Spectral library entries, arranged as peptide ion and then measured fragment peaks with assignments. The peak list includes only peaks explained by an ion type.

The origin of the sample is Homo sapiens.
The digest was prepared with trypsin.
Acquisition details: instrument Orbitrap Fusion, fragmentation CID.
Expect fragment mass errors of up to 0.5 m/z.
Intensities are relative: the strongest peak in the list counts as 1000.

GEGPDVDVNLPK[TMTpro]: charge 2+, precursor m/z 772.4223
438.18 : 34 = b5-H2O | 451.34 : 52 = y1 | 452.27 : 19 = y1 isotope | 537.26 : 49 = b6-H2O |
538.24 : 11 = b6-H2O isotope | 548.42 : 1000 = y2 | 549.36 : 140 = y2 isotope | 555.32 : 56 = b6 |
556.25 : 14 = b6 isotope | 650.97 : 54 = y9(2+) | 652.28 : 46 = b7-H2O | 661.47 : 115 = y3 |
662.37 : 17 = y3 isotope | 670.36 : 55 = b7 | 671.25 : 17 = b7 isotope | 679.64 : 133 = y10(2+) |
741.46 : 21 = a8 | 751.40 : 56 = b8-H2O | 752.38 : 10 = b8-H2O isotope | 758.56 : 21 = y4-NH3 |
866.41 : 39 = b9-NH3 | 867.44 : 12 = b9-NH3 isotope | 874.66 : 83 = y5 | 875.63 : 22 = y5 isotope |
883.42 : 36 = b9 | 978.51 : 76 = b10-H2O | 979.46 : 225 = b10-NH3 | 980.50 : 63 = b10-NH3 isotope |
989.63 : 231 = y6 | 990.67 : 49 = y6 isotope | 996.53 : 260 = b10 | 997.52 : 78 = b10 isotope |
1088.75 : 42 = y7
Assignment confidence: 99%

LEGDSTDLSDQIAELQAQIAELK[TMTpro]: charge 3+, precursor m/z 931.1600
451.26 : 797 = y1 | 452.18 : 113 = y1 isotope | 564.37 : 408 = y2 | 565.41 : 96 = y2 isotope |
603.22 : 65 = b6 | 659.47 : 94 = y9(2+) | 673.48 : 71 = b13(2+) | 675.44 : 64 = y3-H2O |
693.51 : 328 = y3 | 694.49 : 89 = y3 isotope | 759.56 : 86 = y11(2+) | 764.49 : 488 = y4 |
765.49 : 134 = y4 isotope | 831.35 : 113 = b8 | 859.57 : 124 = y5-H2O | 877.67 : 102 = y5 |
894.20 : 197 = b17(2+) | 900.49 : 130 = b9-H2O | 918.52 : 95 = b9 | 958.19 : 137 = b18(2+) |
1005.70 : 150 = y6 | 1006.83 : 72 = y6 isotope | 1014.76 : 1000 = b19(2+) | 1033.55 : 80 = b10 |
1041.24 : 95 = b20-H2O(2+) | 1105.64 : 123 = b21-H2O(2+) | 1114.83 : 463 = b21(2+) | 1161.71 : 160 = b11 |
1162.53 : 124 = b11 isotope | 1171.31 : 621 = b22(2+) | 1274.68 : 123 = b12 | 1275.70 : 110 = b12 isotope |
1345.68 : 101 = b13 | 1474.68 : 93 = b14 | 1475.63 : 80 = b14 isotope | 1587.64 : 86 = b15 |
1715.81 : 65 = b16
Assignment confidence: 99%

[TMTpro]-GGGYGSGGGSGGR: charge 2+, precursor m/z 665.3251
362.15 : 146 = b1 | 419.27 : 107 = b2 | 476.25 : 213 = b3 | 530.21 : 332 = y7-NH3 |
547.34 : 160 = y7 | 639.40 : 447 = b4 | 640.42 : 162 = b4 isotope | 656.22 : 1000 = prec-H2O(2+) |
691.40 : 242 = y9 | 783.48 : 194 = b6 | 840.55 : 83 = b7 | 854.46 : 87 = y10 |
897.42 : 161 = b8 | 911.39 : 93 = y11 | 954.40 : 134 = b9 | 968.52 : 201 = y12 |
969.48 : 92 = y12 isotope | 1041.53 : 154 = b10 | 1098.61 : 191 = b11 | 1155.55 : 246 = b12 |
1156.62 : 187 = b12 isotope
Assignment confidence: 99%

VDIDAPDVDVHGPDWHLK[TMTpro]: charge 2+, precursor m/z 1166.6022
451.40 : 86 = y1 | 564.41 : 71 = y2 | 697.07 : 72 = y9(2+) | 887.60 : 425 = y4 |
888.50 : 76 = y4 isotope | 910.18 : 334 = y13(2+) | 940.60 : 72 = b9 | 945.61 : 1000 = y14(2+) |
1003.27 : 197 = y15(2+) | 1050.60 : 94 = y16-H2O(2+) | 1059.69 : 665 = y16(2+) | 1099.70 : 152 = y6 |
1100.68 : 63 = y6 isotope | 1156.77 : 287 = y7 | 1176.64 : 115 = b11 | 1233.61 : 65 = b12 |
1293.72 : 350 = y8 | 1294.66 : 75 = y8 isotope | 1392.80 : 246 = y9 | 1393.84 : 64 = y9 isotope |
1445.71 : 211 = b14 | 1446.77 : 45 = b14 isotope | 1507.77 : 134 = y10 | 1606.94 : 77 = y11 |
1631.84 : 56 = b15 | 1768.83 : 41 = b16 | 1819.03 : 50 = y13 | 1881.86 : 61 = b17
Assignment confidence: 99%